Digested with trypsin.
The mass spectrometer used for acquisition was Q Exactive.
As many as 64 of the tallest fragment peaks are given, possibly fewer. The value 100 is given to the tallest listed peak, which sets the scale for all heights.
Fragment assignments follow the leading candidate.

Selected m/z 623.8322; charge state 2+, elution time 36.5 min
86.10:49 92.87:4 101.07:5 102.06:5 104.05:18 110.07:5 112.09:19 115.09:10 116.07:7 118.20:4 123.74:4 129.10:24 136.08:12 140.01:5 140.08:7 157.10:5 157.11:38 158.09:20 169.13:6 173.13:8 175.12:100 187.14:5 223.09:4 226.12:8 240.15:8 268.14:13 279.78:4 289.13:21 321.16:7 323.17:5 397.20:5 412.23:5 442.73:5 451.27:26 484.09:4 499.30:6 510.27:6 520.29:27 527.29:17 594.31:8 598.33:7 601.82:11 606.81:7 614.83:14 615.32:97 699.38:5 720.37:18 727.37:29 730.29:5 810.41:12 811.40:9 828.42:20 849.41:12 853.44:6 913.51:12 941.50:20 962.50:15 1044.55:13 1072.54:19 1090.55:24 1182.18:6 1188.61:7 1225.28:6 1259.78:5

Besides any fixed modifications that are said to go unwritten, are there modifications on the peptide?
No, there is none to report.

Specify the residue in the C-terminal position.
That is arginine (R).

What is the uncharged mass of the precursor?
It comes to 1245.650 Da, via (m/z − 1.00728) × 2.

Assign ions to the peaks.
175.12 -> y1, 615.32 -> p-NH3^2, 86.10 -> imm L/I, 157.11 -> y1-H2O, 727.37 -> b6, 520.29 -> y4, 1090.55 -> y9, 289.13 -> y2-NH3, 828.42 -> b7, 941.50 -> b8, 158.09 -> y1-NH3, 112.09 -> imm R-NH3, 1072.54 -> b9, 720.37 -> y6, 104.05 -> imm M, 527.29 -> b4, 962.50 -> y8, 614.83 -> p-H2O^2, 268.14 -> b2-NH3, 1044.55 -> a9, 849.41 -> y7, 913.51 -> a8, 810.41 -> b7-H2O, 811.40 -> b7-NH3, 598.33 -> b5, 510.27 -> b4-NH3, 499.30 -> a4, 101.07 -> imm Q, 102.06 -> imm E, 699.38 -> a6

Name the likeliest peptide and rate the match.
{"RQLEAETLMR": 0.99}